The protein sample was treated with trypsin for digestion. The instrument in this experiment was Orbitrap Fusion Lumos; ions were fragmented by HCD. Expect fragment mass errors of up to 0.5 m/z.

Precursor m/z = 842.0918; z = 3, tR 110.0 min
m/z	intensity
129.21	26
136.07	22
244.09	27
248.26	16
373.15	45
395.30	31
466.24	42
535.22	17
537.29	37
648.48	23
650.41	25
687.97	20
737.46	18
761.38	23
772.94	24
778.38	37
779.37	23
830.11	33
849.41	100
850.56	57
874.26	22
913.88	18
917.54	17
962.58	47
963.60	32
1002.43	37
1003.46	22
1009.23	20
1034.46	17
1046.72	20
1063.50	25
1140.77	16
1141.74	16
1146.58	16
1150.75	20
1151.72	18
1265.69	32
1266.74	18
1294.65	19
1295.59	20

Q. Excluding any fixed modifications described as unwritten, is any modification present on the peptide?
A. No.

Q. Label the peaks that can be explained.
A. 248.26 y2, 395.30 y3, 466.24 y4, 537.29 y5, 650.41 y6, 778.38 y7, 849.41 y8, 962.58 y9, 1063.50 y10, 1150.75 y11, 1265.69 y12, 244.09 b2, 373.15 b3, 1002.43 b8, 1146.58 b10, 687.97 b12++, 772.94 b14-H2O++, 779.37 y7 M+1, 850.56 y8 M+1, 963.60 y9 M+1, 1003.46 b8 M+1, 1151.72 y11 M+1, 1266.74 y12 M+1

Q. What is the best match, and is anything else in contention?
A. DQEMKELQGSLDSTLAQLAAFTK
ID confidence: firm

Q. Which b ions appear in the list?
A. b2, b3, b8, b10 and b12.